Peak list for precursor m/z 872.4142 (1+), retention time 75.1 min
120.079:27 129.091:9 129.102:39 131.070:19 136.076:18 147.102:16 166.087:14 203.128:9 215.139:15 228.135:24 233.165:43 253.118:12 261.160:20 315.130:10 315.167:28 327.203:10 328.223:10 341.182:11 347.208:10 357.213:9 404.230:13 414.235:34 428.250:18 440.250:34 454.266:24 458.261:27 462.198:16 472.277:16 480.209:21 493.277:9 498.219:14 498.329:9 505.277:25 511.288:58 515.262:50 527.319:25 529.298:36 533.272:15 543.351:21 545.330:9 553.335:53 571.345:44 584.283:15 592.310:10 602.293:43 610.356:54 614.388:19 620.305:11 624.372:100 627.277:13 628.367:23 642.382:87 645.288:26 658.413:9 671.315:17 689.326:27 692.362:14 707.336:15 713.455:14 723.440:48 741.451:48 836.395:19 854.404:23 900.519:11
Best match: GGLFGTSSF
Confidence: high, 99%
Close rivals: none
Formula: C40H57N9O13 | Intensity explained: 24% | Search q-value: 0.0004 | Taxon: Homo sapiens | Neutral mass: 871.407 Da
Annotated peaks: 515.262 [b6-H2O], 602.293 [b7-H2O], 689.326 [b8-H2O], 120.079 [Imm-F], 645.288 [y6], 505.277 [a6], 228.135 [b3], 854.404 [parent-H2O], 480.209 [y5-H2O], 707.336 [b8], 533.272 [b6], 498.219 [y5], 166.087 [y1], 627.277 [y6-H2O], 253.118 [y2], 620.305 [b7], 592.310 [a7]

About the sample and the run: The study covers Homo sapiens and Human immunodeficiency virus 1. Conditions of this sample: strain: CD4.221-C*12:02; material: B lymphoblastoid cells; treatment: HIV-1 NL4-3 PolV472A infection; genotype: virus Pol V472A mutant; time: 3 days post infection; extract: HLA class I peptides (W6/32 immunoprecipitation); fraction: even fraction pool. No digest: the peptides were measured without adding a protease. The instrument was Q Exactive HF.